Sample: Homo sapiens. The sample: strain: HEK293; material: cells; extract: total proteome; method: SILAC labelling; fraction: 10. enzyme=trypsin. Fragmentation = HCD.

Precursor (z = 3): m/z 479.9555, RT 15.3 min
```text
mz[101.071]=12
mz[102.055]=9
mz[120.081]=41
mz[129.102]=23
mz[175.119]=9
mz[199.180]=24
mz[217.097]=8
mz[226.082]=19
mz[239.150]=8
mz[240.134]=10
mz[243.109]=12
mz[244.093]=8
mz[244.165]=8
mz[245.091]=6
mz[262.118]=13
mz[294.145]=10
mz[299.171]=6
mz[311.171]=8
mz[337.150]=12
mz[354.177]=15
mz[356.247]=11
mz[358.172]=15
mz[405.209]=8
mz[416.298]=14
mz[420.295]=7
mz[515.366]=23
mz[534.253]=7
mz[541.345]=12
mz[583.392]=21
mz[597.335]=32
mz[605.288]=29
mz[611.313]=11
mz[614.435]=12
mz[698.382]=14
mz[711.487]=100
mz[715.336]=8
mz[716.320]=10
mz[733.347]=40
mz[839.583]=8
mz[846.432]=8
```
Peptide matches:
- ENINQKPVVLRK [99%]
Modified residues: none
Elemental formula: C63H112N20O18
Calculated monoisotopic mass: 1436.8463 Da
Explained intensity: 40%
Backbone bonds with an ion: 7 of 11
Source protein: DnaJ homolog subfamily C member 13 (DNAJC13, O75165)
Fragment ions:
101.071: Imm-Q
102.055: a1
129.102: y1-H2O
226.082: b2-H2O
244.093: b2
356.247: y6^2+
416.298: y3
420.295: y7^2+
515.366: y4
541.345: y9^2+
614.435: y5
711.487: y6
839.583: y7